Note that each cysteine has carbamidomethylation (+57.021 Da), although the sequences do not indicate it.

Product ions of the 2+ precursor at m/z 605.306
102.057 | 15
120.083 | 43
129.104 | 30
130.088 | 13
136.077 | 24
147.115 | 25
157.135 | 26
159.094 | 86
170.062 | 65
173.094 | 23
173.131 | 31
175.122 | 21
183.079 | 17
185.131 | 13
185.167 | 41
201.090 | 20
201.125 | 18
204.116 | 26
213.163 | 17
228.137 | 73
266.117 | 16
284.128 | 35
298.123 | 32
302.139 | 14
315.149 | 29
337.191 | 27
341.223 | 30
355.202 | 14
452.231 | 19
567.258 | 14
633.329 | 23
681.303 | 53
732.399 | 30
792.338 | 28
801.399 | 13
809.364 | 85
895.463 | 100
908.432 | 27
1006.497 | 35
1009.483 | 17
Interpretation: WQYVEEISR [99%]
Modified residues: none
Theoretical neutral mass: 1208.5826 Da
Intensity explained: 31%
Cleavages seen: 4 of 8
From protein: Histidine--tRNA ligase (hisS, A0AAW9JWI3)
Species: Carnobacterium maltaromaticum
Residues whose order the peaks leave open: W1-Q2, E5-S8
Ions assigned: 102.057 is immonium E, 136.077 is immonium Y, 159.094 is immonium W, 175.122 is y1, 298.123 is b2-NH3, 315.149 is b2, 633.329 is y5, 732.399 is y6, 895.463 is y7, 1006.497 is y8-NH3

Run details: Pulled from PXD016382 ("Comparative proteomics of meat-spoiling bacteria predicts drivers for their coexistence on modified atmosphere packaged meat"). The digesting enzyme was trypsin. Peptides were fragmented with HCD and the spectra were recorded on Q Exactive HF-X.